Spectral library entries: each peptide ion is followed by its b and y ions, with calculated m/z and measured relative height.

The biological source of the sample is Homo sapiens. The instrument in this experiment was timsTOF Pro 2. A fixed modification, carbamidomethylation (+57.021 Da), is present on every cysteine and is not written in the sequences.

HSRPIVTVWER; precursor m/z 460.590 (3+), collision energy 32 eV
239.630:100 <b4++>
296.172:42 <b5++>
345.706:37 <b6++>
381.199:25 <b3>
396.230:46 <b7++>
478.252:32 <b4>
490.241:43 <y3>
589.309:60 <y4>
591.336:92 <b5>
621.851:88 <y10++>
690.357:46 <y5>
690.405:32 <b6>
789.425:29 <y6>
791.452:17 <b7>
890.521:25 <b8>
902.509:15 <y7>
999.562:57 <y8>

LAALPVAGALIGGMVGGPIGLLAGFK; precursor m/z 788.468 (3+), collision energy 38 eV
294.181:75 <y2>
369.250:54 <b4>
422.240:61 <y4>
535.324:48 <y5>
565.371:70 <b6>
648.408:100 <y6>
693.429:74 <b8>
705.429:31 <y7>
764.466:29 <b9>
877.551:38 <b10>
915.566:46 <y9>
972.588:47 <y10>
990.635:81 <b11>
998.077:29 <y22++>
1029.609:70 <y11>
1104.678:49 <b13>
1128.678:47 <y12>
1235.718:20 <b14>
1259.718:48 <y13>
1373.761:43 <y15>

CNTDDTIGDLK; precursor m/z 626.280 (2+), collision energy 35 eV
260.197:52 <y2>
275.081:48 <b2>
375.224:46 <y3>
376.129:48 <b3>
432.245:100 <y4>
545.329:57 <y5>
646.377:40 <y6>
707.230:33 <b6>
761.404:53 <y7>
876.431:12 <y8>
977.479:14 <y9>
992.363:24 <b9>
1091.521:14 <y10>

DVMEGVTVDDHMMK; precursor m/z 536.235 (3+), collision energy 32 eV
278.153:55 <y2>
409.194:54 <y3>
475.186:46 <b4>
546.253:42 <y4>
631.276:100 <b6>
776.307:47 <y6>
976.423:58 <y8>
1075.491:35 <y9>
1132.513:46 <y10>
1261.555:42 <y11>

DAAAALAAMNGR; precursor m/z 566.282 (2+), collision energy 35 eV
232.140:40 <y2>
258.108:42 <b3>
329.146:11 <b4>
346.183:21 <y3>
400.183:16 <b5>
477.224:26 <y4>
513.267:4 <b6>
548.261:41 <y5>
584.304:9 <b7>
619.298:100 <y6>
732.382:40 <y7>
803.419:48 <y8>
874.456:50 <y9>
945.493:45 <y10>

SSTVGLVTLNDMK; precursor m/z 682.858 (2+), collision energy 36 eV
375.187:83 <b4>
393.180:57 <y3>
432.209:51 <b5>
507.223:33 <y4>
620.307:31 <y5>
644.361:34 <b7>
721.355:100 <y6>
745.409:38 <b8>
820.423:30 <y7>
933.507:35 <y8>
990.529:56 <y9>
1089.597:56 <y10>
1190.645:18 <y11>

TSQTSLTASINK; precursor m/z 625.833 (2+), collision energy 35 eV
261.156:72 <y2>
461.272:44 <y4>
532.309:38 <y5>
633.357:100 <y6>
746.441:23 <y7>
833.473:47 <y8>
934.520:72 <y9>
1062.579:42 <y10>

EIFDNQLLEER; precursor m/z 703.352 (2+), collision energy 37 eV
304.162:100 <y2>
546.288:90 <y4>
659.372:72 <y5>
787.431:26 <y6>
1016.501:77 <y8>
1163.569:57 <y9>

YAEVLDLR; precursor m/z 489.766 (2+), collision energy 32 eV
235.108:80 <b2>
288.203:91 <y2>
403.230:79 <y3>
516.314:59 <y4>
615.382:48 <y5>
744.425:62 <y6>
815.462:100 <y7>